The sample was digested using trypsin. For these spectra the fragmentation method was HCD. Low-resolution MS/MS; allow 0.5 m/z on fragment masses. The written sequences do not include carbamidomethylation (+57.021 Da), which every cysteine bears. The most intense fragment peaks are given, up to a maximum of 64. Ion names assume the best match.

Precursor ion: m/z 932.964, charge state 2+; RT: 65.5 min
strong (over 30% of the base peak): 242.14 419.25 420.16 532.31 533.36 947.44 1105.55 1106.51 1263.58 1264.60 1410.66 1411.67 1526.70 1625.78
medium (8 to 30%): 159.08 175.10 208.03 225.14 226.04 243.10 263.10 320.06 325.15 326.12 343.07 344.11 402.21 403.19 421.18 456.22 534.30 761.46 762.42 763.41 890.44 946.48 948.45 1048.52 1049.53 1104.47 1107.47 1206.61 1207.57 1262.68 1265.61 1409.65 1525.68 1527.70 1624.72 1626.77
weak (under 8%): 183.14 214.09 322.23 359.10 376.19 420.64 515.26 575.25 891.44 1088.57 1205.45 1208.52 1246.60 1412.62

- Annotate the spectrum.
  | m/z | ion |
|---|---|
| 175.10 | y1 +R |
| 322.23 | y2 +F |
| 419.25 | y3 +P |
| 532.31 | y4 +I |
| 946.48 | y9 |
| 1205.45 | y12 +TGT |
| 1262.68 | y13 +G |
| 1409.65 | y14 +F |
| 242.14 | b2 +LQ |
| 456.22 | b4 +VD |
| 402.21 | y3-NH3 |
| 225.14 | b2-NH3 |
| 1525.68 | b16-H2O |
| 1526.70 | b16-NH3 |
| 214.09 | a2 |
| 575.25 | a5 |
| 761.46 | y7 or b7 |
| 1104.47 | y11 or b11 |
| 1527.70 | b16-NH3 13C |

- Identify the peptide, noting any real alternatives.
  LQVDFGTGTGQGGDIPFR, probability 99%

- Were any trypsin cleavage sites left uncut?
  No missed cleavages.

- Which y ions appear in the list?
  y1, y2, y3, y4, y9, y12, y13 and y14.